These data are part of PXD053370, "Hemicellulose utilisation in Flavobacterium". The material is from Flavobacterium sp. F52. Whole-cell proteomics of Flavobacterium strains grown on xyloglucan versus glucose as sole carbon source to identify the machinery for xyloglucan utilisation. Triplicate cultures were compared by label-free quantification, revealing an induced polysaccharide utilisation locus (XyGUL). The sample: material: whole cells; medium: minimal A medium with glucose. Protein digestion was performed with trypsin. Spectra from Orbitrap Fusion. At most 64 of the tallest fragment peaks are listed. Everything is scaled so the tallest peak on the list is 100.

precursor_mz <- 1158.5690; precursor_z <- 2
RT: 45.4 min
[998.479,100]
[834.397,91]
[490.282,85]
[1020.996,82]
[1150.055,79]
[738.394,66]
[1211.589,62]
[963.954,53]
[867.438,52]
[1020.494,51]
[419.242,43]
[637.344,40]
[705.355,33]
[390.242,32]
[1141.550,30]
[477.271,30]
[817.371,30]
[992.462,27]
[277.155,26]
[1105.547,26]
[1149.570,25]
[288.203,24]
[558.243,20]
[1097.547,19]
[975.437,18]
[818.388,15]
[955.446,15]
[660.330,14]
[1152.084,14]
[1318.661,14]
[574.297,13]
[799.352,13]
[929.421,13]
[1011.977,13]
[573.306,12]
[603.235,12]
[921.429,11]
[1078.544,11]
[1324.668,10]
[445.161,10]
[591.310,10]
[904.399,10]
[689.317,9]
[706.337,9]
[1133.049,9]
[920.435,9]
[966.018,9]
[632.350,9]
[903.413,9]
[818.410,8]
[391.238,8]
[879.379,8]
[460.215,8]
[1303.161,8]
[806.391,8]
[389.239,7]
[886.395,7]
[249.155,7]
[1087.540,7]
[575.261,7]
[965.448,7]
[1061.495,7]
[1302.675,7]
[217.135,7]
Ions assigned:
y2 +IR 288.203
y3 +M 419.242
y4 +A 490.282
y5 +F 637.344
y6 +T 738.394
y7 +E 867.438
y8 +M 998.479
y9 +V 1097.547
y10 +N 1211.589
y11 +L 1324.668
y14^2 +ESA 806.391
y16^2 +NN 920.435
y17^2 +S 963.954
y18^2 +I 1020.494
b2 +YI 277.155
b3 +I 390.242
b4 +S 477.271
b5 +N 591.310
b6 +N 705.355
b7 +E 834.397
b8 +S 921.429
b9 +A 992.462
b10 +L 1105.547
b12 +NV 1318.661
y17-NH3^2 955.446
y18-NH3^2 1011.977
b5-H2O 573.306
b7-NH3 817.371
b8-H2O 903.413
b8-NH3 904.399
b9-NH3 975.437
b10-H2O 1087.540
prec-H2O^2 1149.570
prec-NH3^2 1150.055
y18^2 iso1 1020.996
Match: YIISNNESALNVMETFAMIR - almost certain, 99%
Calculated monoisotopic mass: 2315.1290 Da | Error: -2.4 ppm | Matched intensity: 80% | Cleavages seen: 17 of 19 | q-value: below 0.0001 | Measured neutral mass: 2315.123 Da | Residues the ladder does not order: Y1-I2, I19-R20